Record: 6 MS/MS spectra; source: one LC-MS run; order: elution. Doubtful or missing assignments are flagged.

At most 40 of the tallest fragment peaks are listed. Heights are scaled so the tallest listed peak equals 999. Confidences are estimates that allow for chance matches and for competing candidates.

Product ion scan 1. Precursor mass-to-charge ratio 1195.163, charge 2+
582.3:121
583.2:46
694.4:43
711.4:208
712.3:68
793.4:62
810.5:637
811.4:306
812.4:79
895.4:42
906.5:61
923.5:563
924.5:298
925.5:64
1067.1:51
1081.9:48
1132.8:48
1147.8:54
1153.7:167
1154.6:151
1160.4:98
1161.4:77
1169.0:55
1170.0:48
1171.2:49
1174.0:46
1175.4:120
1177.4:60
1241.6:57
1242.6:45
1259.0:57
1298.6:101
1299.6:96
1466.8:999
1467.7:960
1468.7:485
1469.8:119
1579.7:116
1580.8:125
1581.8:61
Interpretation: [Carbamidomethyl]-LIANLEVIPAGPQC[Carbamidomethyl]PTVEVIAK, 35%
Identified fragments: 582.3 (b5); 583.2 (b5 13C); 694.4 (b6-NH3); 711.4 (b6); 712.3 (b6 13C); 793.4 (b7-NH3); 810.5 (b7); 811.4 (b7 13C); 906.5 (b8-NH3); 923.5 (b8); 924.5 (b8 13C); 1241.6 (y11); 1242.6 (y11 13C); 1298.6 (y12); 1299.6 (y12 13C); 1466.8 (y14); 1467.7 (y14 13C); 1579.7 (y15); 1580.8 (y15 13C)

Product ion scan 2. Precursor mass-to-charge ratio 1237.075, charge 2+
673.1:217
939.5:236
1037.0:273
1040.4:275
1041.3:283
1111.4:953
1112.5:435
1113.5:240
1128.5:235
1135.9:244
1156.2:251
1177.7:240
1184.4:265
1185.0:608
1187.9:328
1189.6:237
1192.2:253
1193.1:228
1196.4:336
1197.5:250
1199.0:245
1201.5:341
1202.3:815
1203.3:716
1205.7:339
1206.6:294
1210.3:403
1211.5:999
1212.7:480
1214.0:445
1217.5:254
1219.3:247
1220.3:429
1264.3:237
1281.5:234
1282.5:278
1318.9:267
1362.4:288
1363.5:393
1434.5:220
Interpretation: [Carbamidomethyl]-VSC[Carbamidomethyl]LGVTDDGMAVATGSWDSFLK, 35%
Identified fragments: 673.1 (b6); 1040.4 (y9); 1111.4 (y10); 1112.5 (y10 13C); 1192.2 (b11); 1193.1 (b11 13C); 1210.3 (y11); 1281.5 (y12); 1362.4 (b13)

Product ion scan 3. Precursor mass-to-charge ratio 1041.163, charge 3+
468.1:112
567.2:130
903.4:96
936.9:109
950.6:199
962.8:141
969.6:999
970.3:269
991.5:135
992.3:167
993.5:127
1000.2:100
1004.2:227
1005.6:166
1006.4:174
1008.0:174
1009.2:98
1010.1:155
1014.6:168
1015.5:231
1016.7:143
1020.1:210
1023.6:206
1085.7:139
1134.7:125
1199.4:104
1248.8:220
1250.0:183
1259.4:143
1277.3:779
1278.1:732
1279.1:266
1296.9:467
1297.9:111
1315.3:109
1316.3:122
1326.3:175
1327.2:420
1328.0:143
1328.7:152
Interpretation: unknown

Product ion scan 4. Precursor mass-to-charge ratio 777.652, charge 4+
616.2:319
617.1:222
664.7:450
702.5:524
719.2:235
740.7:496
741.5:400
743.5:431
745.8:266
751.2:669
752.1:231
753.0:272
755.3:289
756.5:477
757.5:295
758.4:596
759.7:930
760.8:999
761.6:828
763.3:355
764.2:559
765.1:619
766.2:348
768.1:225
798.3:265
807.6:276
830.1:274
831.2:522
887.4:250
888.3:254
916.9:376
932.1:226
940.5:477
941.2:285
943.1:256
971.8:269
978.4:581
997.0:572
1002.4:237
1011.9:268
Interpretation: AKELISADLEHTLAELQELDGDVQEALR isolated at M+1, 95%
Molecular formula: C133H220N36O49; Residues the ladder does not order: A1-Q17, E18-L19, G21-D22, Q24-R28
Identified fragments: 616.2 (y5); 798.3 (b22^3); 887.4 (y8); 932.1 (b17^2); 1002.4 (y9)

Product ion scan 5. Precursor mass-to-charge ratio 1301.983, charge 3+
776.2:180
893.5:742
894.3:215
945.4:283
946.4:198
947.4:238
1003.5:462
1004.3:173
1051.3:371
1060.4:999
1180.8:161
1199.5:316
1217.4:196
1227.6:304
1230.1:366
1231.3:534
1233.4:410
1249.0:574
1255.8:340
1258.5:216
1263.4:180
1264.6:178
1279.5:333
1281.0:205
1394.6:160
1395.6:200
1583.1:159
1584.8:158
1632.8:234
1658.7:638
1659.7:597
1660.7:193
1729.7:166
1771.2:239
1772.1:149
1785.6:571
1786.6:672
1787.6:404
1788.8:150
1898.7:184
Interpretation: [Carbamidomethyl]-HLEEPLSLQELDTSSGVLLPFFDPDTNIVYLC[Carbamidomethyl]GK, 20%; H[Carbamidomethyl]LEEPLSLQELDTSSGVLLPFFDPDTNIVYLC[Carbamidomethyl]GK, 10%
The fragments leave the site open.
Identified fragments, taking the likeliest candidate: 776.2 (b6); 893.5 (y15^2); 947.4 (b17^2); 1003.5 (b18^2); 1060.4 (b19^2); 1233.4 (b10); 1255.8 (b22^2); 1279.5 (y11); 1394.6 (y12); 1583.1 (b28^2); 1632.8 (b29^2); 1771.2 (b31^2); 1785.6 (y15); 1786.6 (y15 13C); 1898.7 (y16)

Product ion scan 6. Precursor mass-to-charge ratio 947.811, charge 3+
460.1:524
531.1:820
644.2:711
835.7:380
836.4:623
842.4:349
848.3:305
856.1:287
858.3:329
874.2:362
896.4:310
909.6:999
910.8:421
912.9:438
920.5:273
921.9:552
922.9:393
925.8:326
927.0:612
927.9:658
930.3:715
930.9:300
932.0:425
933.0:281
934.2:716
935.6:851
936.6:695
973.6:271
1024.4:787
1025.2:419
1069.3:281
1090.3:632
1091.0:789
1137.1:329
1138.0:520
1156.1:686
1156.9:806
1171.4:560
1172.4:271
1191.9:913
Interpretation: ASPAELPTEGAFPDGVEDISTLLADVAR, 90%
Molecular formula: C124H197N31O45; Residues the ladder does not order: A1-L6, P7-E9, G10-A11, P13-S20, T21-L22, D25-R28
Identified fragments: 460.1 (y4); 531.1 (y5); 644.2 (y6); 835.7 (y16^2); 858.3 (y8); 896.4 (b9); 909.6 (y17^2); 973.6 (y19^2); 1024.4 (b11); 1025.2 (b11 13C); 1137.1 (y22^2); 1156.1 (b23^2); 1171.4 (b12); 1172.4 (b12 13C); 1191.9 (b24^2)

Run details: The proteins underwent trypsin digestion. These are CID spectra. Fragment tolerance: 0.5 m/z.